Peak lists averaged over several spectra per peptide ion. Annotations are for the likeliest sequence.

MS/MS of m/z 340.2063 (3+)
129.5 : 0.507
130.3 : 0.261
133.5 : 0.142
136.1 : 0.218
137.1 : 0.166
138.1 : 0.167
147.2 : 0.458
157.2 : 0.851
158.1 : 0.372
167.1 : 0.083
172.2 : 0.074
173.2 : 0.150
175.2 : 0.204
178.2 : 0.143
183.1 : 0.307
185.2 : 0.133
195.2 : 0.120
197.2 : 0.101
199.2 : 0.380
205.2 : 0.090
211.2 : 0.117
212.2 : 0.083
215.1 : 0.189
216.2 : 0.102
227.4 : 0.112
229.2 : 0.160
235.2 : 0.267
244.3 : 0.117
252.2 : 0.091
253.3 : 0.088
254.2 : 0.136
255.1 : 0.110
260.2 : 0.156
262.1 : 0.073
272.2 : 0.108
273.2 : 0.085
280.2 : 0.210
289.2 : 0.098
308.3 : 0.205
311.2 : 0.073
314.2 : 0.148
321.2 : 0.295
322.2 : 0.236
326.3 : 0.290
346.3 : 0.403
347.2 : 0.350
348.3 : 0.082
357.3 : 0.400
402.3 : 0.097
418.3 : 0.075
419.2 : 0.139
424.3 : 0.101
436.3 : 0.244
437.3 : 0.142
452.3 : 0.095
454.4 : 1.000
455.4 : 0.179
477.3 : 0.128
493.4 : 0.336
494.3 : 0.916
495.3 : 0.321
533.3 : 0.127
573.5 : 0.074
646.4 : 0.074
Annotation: 147.2 = y_1, 260.2 = y_2, 357.3 = y_3, 454.4 = y_4, 314.2 = b_3, 199.2 = a_2, 455.4 = y_4+i
Proposed sequence: LLSNHPPIK [strong, 95%]
Calculated mass: 1017.5971 Da

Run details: Material from Zea mays was analysed. Peptide fragmentation: HCD. Fragment m/z values are accurate only to about 0.5.